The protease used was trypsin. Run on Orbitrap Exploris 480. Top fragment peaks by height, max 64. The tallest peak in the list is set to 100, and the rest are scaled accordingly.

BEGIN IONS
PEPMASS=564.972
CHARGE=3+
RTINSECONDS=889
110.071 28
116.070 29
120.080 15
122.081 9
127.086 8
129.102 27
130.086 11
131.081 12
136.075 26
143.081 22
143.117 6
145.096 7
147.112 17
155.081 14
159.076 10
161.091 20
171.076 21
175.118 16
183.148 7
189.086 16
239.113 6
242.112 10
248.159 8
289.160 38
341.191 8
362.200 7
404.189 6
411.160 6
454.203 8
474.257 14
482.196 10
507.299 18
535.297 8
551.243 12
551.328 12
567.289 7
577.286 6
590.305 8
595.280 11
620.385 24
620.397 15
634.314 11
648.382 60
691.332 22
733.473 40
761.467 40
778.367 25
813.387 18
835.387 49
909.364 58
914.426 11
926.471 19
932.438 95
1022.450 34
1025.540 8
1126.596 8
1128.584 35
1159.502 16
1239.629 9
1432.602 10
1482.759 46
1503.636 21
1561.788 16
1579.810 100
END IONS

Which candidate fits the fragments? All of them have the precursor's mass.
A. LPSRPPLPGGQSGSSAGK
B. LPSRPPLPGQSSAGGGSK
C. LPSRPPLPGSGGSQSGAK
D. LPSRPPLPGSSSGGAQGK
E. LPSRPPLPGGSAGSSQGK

The answer is C.

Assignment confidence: very strong, 99%
Explained peaks: 147.112 = y1 | 362.200 = y4 | 577.286 = y6 | 634.314 = y7 | 691.332 = y8 | 778.367 = y9 | 835.387 = y10 | 932.438 = y11 | 1239.629 = y14 | 1482.759 = y16 | 1579.810 = y17 | 551.328 = b5 | 648.382 = b6 | 761.467 = b7 | 129.102 = y1-H2O | 130.086 = y1-NH3 | 914.426 = y11-H2O | 1561.788 = y17-H2O | 183.148 = a2 | 620.385 = a6 | 733.473 = a7 | 127.086 = internal PG-CO | 155.081 = internal PG | 242.112 = internal PGS | 341.191 = internal PSR | 535.297 = internal PSRPP